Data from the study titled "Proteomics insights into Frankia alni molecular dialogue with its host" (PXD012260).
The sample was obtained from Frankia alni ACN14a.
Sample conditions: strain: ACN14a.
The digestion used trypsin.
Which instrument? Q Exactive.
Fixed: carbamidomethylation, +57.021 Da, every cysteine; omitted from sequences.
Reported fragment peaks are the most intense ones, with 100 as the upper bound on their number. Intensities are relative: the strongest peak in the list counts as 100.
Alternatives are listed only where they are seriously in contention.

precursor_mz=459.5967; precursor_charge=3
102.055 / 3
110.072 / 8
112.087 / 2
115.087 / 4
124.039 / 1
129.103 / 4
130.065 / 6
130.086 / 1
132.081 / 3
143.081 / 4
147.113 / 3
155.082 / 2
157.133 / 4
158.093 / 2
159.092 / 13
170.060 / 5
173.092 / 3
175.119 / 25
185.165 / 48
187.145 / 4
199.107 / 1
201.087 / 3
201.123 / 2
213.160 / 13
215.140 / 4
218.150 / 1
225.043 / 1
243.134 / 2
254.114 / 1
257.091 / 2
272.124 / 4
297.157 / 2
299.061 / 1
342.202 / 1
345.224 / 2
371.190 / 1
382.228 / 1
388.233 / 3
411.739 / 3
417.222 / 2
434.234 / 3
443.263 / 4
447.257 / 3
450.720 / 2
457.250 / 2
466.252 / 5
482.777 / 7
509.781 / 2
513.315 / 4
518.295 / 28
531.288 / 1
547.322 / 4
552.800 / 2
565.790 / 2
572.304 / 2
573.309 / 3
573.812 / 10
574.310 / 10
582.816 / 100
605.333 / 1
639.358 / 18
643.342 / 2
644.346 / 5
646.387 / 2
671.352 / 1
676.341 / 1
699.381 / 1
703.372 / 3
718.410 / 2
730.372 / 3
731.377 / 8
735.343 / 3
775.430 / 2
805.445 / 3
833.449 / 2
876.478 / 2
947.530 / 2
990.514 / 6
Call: VIEAAASLRGPHR (prob. 99%)
Modified residues: none | Theoretical neutral mass: 1375.7684 Da | Explained intensity: 68% | Bonds covered: 8 of 12 | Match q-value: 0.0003 | Precursor neutral mass: 1375.768 Da | Stretches of unproven order: S7-R9, G10-H12
Fragment annotation:
102.055,Imm-E
110.072,Imm-H
112.087,Imm-R-17
155.082,internal GP
158.093,y1-17
173.092,internal EA-28
175.119,y1
185.165,a2
201.087,internal EA
201.123,internal SL
213.160,b2
215.140,internal IE-28
243.134,internal IE
342.202,b3
411.739,y7^2
447.257,y8^2
466.252,y4
482.777,y9^2
509.781,y10-17^2
518.295,y10^2
573.812,y11-18^2
574.310,y11-18^2 iso1
582.816,y11^2
605.333,y5-17
639.358,y12^2
718.410,y6-17
805.445,y7-17
876.478,y8-17
Likely interfering peptide: AAEVLTASR, charge 2, m/z 459.26; its peaks: b2 143.081, b3 272.124, b4 371.190, y4 434.234, y5 547.322, y6 646.387, y7 775.430